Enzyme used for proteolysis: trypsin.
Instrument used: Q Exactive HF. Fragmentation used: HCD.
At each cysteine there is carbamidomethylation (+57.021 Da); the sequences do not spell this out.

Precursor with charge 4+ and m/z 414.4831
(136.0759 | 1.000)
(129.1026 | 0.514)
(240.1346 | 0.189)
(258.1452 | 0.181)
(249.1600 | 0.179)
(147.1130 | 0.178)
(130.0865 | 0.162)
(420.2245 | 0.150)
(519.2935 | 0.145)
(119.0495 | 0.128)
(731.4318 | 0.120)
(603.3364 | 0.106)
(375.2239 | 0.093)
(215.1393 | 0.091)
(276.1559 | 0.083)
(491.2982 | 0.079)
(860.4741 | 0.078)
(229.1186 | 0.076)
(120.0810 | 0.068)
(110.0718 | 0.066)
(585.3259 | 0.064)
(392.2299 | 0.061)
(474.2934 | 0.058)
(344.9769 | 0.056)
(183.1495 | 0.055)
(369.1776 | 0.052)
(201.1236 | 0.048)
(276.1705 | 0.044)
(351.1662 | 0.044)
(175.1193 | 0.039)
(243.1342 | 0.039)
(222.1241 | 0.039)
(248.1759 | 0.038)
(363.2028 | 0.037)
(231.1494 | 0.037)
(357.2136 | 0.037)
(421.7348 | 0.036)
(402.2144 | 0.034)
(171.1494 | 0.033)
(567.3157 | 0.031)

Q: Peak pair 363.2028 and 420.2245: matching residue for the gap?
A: Gap of 57.0217 observed, consistent with residue mass 57.0215 for glycine (G).

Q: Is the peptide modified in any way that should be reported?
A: No, there is none to report.

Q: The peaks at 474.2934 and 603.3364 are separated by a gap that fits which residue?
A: The peaks are 129.0430 apart, matching glutamate (E) with residue mass 129.0426.

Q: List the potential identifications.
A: KFSGVYLEKEVVEK [0.99]

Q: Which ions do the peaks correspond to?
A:
| m/z | ion |
|---|---|
| 120.0810 | imm(F) |
| 129.1026 | y1-H2O |
| 130.0865 | y1-NH3 |
| 136.0759 | imm(Y) |
| 147.1130 | y1 |
| 201.1236 | int EV-CO |
| 215.1393 | int LE-CO |
| 229.1186 | int EV |
| 243.1342 | int LE |
| 248.1759 | a2 |
| 258.1452 | y2-H2O |
| 276.1559 | y2 |
| 276.1705 | b2 |
| 357.2136 | y3-H2O |
| 363.2028 | b3 |
| 375.2239 | y3 |
| 392.2299 | a4 |
| 402.2144 | b4-H2O |
| 420.2245 | b4 |
| 421.7348 | y7-H2O++ |
| 474.2934 | y4 |
| 491.2982 | a5 |
| 519.2935 | b5 |
| 585.3259 | y5-H2O |
| 603.3364 | y5 |
| 731.4318 | y6 |
| 860.4741 | y7 |

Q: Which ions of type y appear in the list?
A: y1, y2, y3, y4, y5, y6 and y7.

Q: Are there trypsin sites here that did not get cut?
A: The number of missed sites is 2: after K1 and K9.